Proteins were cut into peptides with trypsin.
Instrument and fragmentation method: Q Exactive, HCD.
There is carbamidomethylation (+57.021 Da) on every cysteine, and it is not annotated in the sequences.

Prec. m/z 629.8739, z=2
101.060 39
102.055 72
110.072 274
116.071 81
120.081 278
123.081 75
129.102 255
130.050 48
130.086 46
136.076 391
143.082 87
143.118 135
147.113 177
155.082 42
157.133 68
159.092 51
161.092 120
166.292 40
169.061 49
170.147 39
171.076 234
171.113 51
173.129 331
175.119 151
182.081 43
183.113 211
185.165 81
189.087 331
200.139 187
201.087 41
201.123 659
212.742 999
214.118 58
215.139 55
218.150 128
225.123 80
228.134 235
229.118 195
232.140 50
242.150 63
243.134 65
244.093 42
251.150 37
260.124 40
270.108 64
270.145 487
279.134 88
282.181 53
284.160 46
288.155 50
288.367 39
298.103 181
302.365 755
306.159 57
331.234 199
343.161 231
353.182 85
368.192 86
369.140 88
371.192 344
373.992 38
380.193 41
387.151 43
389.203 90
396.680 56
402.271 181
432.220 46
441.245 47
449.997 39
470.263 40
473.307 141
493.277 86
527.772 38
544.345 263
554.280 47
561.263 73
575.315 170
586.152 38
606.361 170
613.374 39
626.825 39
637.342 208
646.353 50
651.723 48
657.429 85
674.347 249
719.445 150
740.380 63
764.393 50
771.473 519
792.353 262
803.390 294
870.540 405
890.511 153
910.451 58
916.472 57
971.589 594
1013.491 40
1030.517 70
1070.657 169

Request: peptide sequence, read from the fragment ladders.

Precursor record: m/z 629.8739 | charge 2+ | neutral mass 1257.733 Da.

From a start of water plus a proton (19.018), the y ions read from the C-terminal end:
y1 147.113: +128.095 = K
y2 218.150: +71.037 = A
y3 331.234: +113.084 = L/I
y4 402.271: +71.037 = A
y5 473.307: +71.036 = A
y6 544.345: +71.038 = A
y7 657.429: +113.084 = L/I
y8 771.473: +114.044 = N
y9 870.540: +99.067 = V
y10 971.589: +101.049 = T
y11 1070.657: +99.068 = V
Final y -> MH+: 188.08 = maybe S + T; order not shown

b series (read from the N-terminus; start 1.007, a proton):
b2 189.087: +188.080 = maybe G + M, or S + T; order not shown
b3 288.155: +99.068 = V
b4 389.203: +101.048 = T

What the steps support is (188.080 Da)VTVNLAAALAK; they leave the rest open. Read L as L or I.

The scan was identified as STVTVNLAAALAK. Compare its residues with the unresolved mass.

The gap of 188.080 is ST, calculated 188.080.
The whole peptide comes to 1257.729 Da, against 1257.733 measured.

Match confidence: very high
Peak annotations:
y(1)-H2O	129.102
y(1)-NH3	130.086
y(1)	147.113
a(2)	161.092
b(2)-H2O	171.076
b(2)	189.087
y(2)-H2O	200.139
y(2)-NH3	201.123
AAA internal	214.118
y(2)	218.150
b(3)-H2O	270.145
b(3)	288.155
y(3)	331.234
b(4)-H2O	371.192
b(4)	389.203
y(4)	402.271
b(5)-H2O	470.263
y(5)	473.307
y(6)	544.345
y(7)	657.429
y(8)	771.473
y(9)	870.540
y(10)	971.589
y(11)	1070.657